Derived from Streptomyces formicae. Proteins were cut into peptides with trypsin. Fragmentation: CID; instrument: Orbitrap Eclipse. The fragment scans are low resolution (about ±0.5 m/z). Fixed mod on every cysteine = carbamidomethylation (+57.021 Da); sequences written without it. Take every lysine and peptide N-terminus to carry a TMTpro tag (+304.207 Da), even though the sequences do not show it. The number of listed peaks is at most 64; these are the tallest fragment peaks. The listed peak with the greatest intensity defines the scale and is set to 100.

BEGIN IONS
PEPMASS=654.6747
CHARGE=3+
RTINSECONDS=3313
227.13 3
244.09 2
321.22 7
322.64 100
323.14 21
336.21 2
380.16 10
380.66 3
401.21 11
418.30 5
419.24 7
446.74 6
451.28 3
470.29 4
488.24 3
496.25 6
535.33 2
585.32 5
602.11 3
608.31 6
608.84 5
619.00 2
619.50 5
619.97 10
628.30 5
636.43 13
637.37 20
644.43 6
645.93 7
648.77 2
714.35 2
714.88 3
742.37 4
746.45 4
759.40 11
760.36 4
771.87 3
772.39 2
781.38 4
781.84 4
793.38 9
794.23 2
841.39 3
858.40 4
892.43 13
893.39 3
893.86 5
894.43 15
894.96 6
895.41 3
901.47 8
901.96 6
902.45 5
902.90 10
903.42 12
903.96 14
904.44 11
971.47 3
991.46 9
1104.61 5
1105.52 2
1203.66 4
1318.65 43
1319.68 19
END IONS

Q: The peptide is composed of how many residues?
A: Number of residues: 14.

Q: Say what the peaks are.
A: [(401.21, "y3 +PER"), (644.43, "y5 +SR"), (322.64, "y5 2+"), (759.40, "y6 +D"), (380.16, "y6 2+"), (858.40, "y7 +V"), (971.47, "y8 +L"), (585.32, "y10 2+ +VV"), (714.35, "y12 2+ +EE"), (771.87, "y13 2+ +D"), (535.33, "b2 +DD"), (793.38, "b4 +EE"), (892.43, "b5 +V"), (991.46, "b6 +V"), (1104.61, "b7 +L"), (1203.66, "b8 +V"), (1318.65, "b9 +D"), (781.38, "b11 2+ +SR"), (894.43, "b13 2+ +PE"), (742.37, "y6-NH3"), (841.39, "y7-NH3"), (636.43, "a3"), (760.36, "y6 13C"), (794.23, "b4 13C"), (893.39, "b5 13C"), (1105.52, "b7 13C"), (1319.68, "b9 13C")]

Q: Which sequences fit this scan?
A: DDEEVVLVDSRPER
Match confidence: 0.99

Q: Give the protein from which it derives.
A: Metallophosphoesterase (KY5_3643, A0A291QAE4), residues 127 to 140.

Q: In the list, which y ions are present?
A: y3, y5, y6, y7, y8, y10, y12 and y13.

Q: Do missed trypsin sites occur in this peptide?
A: No, none.

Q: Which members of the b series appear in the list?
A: b2, b4, b5, b6, b7, b8, b9, b11 and b13.